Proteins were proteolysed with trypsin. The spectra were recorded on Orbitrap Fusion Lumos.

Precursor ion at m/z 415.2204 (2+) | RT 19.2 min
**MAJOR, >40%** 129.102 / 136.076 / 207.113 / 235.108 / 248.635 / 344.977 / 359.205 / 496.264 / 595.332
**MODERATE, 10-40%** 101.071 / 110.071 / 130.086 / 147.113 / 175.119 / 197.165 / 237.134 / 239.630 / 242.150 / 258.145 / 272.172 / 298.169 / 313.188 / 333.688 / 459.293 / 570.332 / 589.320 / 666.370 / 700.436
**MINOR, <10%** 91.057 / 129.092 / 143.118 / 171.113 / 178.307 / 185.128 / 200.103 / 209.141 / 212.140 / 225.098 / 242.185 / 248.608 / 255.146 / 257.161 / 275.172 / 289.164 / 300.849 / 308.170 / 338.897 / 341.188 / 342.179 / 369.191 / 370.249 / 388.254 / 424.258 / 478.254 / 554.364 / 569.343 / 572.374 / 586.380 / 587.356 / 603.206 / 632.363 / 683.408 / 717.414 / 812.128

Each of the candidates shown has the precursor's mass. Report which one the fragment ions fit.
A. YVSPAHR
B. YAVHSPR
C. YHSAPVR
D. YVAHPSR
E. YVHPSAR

The peptide is YAVHSPR (B). b and y ions matched in the spectrum: 3 for A, 10 for B, 3 for C, 6 for D and 3 for E.

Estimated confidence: 0.99
Marked peaks: 175.119 is y1 +R; 272.172 is y2 +P; 359.205 is y3 +S; 496.264 is y4 +H; 248.635 is y4 2+; 595.332 is y5 +V; 298.169 is y5 2+; 666.370 is y6 +A; 333.688 is y6 2+; 235.108 is b2 +YA; 255.146 is y2-NH3; 342.179 is y3-NH3; 478.254 is y4-H2O; 239.630 is y4-H2O 2+; 289.164 is y5-H2O 2+; 207.113 is a2; 143.118 is internal AV-CO; 171.113 is internal AV; 209.141 is internal VH-CO; 225.098 is internal HS; 237.134 is internal VH; 308.170 is internal AVH; 110.071 is immonium H; 136.076 is immonium Y